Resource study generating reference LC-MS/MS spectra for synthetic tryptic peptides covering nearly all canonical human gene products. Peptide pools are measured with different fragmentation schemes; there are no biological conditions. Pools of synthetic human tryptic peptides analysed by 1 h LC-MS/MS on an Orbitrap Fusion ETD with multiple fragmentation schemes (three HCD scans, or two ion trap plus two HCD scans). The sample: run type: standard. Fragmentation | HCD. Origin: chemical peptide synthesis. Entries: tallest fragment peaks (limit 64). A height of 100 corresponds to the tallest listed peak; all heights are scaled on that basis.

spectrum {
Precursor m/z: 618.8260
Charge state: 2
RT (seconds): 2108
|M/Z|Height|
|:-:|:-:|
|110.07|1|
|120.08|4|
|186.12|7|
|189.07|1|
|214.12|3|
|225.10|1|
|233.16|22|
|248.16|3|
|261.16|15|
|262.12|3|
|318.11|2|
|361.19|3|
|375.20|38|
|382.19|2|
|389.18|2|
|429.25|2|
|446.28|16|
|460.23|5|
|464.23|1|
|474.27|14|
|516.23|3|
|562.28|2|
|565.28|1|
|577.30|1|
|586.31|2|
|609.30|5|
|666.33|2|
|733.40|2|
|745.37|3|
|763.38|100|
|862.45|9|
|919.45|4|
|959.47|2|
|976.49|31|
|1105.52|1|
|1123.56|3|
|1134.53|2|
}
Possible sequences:
  LFNVPTTTDTK | 99%
Chemical formula: C55H89N13O19
Mass error: -1.9 ppm
Measured neutral mass: 1235.637 Da
Marked peaks: 120.08 immonium F, 186.12 int. NV-CO, 214.12 int. NV, 233.16 a2, 248.16 y2, 261.16 b2, 262.12 int. FN, 361.19 int. FNV, 375.20 b3, 382.19 y7^2+, 446.28 a4, 464.23 y4, 474.27 b4, 516.23 int. PTTTD, 562.28 y10^2+, 565.28 y5, 666.33 y6, 745.37 y7-H2O, 763.38 y7, 862.45 y8, 959.47 y9-NH3, 976.49 y9, 1123.56 y10